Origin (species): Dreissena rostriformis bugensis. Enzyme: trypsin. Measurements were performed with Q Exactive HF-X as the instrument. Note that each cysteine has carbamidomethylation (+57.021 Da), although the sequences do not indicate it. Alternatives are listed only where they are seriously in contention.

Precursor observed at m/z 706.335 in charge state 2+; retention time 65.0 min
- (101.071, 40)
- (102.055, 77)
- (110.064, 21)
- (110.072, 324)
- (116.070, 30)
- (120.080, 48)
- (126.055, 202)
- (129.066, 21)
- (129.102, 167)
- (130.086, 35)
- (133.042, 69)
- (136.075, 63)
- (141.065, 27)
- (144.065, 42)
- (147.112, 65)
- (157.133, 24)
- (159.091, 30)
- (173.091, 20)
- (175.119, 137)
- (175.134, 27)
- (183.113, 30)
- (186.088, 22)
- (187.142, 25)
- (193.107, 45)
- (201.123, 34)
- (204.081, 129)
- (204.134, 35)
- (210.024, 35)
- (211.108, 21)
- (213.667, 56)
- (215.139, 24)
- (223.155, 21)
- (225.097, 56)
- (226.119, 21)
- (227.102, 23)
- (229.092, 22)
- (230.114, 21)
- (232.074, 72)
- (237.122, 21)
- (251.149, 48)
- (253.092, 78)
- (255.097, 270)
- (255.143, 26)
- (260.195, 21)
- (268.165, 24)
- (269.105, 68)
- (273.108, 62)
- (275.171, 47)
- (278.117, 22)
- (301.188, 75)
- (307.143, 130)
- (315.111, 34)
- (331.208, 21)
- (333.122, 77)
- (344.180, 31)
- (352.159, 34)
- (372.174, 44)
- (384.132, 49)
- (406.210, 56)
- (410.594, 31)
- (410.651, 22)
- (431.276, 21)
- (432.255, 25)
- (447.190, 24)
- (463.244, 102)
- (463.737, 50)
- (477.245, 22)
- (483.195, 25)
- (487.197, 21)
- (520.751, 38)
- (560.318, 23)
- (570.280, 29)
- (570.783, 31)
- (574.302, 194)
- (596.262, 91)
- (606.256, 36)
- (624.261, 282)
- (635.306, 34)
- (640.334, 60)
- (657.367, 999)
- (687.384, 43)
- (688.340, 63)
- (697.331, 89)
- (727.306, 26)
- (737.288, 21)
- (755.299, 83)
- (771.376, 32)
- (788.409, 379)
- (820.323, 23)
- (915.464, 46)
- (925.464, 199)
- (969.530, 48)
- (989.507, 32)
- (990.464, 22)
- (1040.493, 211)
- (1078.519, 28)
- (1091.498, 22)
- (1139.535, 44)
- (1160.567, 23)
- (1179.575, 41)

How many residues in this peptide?
12 residues.

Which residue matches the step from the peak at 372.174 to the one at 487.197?
The distance between the peaks is 115.023, which fits the residue mass of aspartate (D), 115.027.

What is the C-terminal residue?
Residue: arginine (R).

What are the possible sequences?
[Acetyl]-TEVDHMPQTGVR
Estimated confidence: firm, 99%

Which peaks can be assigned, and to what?
101.071 (immonium Q) | 102.055 (immonium E) | 110.072 (immonium H) | 116.070 (a(1)) | 144.065 (b(1)) | 175.119 (y(1)) | 225.097 (internal-DH-CO) | 226.119 (internal-PQ) | 230.114 (internal-QT) | 253.092 (internal-DH) | 255.097 (b(2)-H2O) | 269.105 (internal-HM) | 273.108 (b(2)) | 331.208 (y(3)) | 344.180 (a(3)) | 352.159 (internal-VDH) | 372.174 (b(3)) | 384.132 (internal-DHM) | 432.255 (y(4)) | 463.244 (y(8)++) | 487.197 (b(4)) | 520.751 (y(9)++) | 560.318 (y(5)) | 570.280 (y(10)++) | 570.783 (y(10)++ isotope) | 596.262 (a(5)) | 606.256 (b(5)-H2O) | 624.261 (b(5)) | 640.334 (y(6)-NH3) | 657.367 (y(6)) | 697.331 (precursor-H2O++) | 727.306 (a(6)) | 737.288 (b(6)-H2O) | 755.299 (b(6)) | 771.376 (y(7)-NH3) | 788.409 (y(7)) | 925.464 (y(8)) | 1040.493 (y(9))

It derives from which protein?
Calponin-homology (CH) domain-containing protein (DPMN_099629, A0A9D4LE94, Dreissena polymorpha), residues 2 to 13.

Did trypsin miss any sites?
Zero missed sites.

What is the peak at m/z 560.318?
The peak at m/z 560.318 is y(5): the last 5 residues (QTGVR), charge 1+.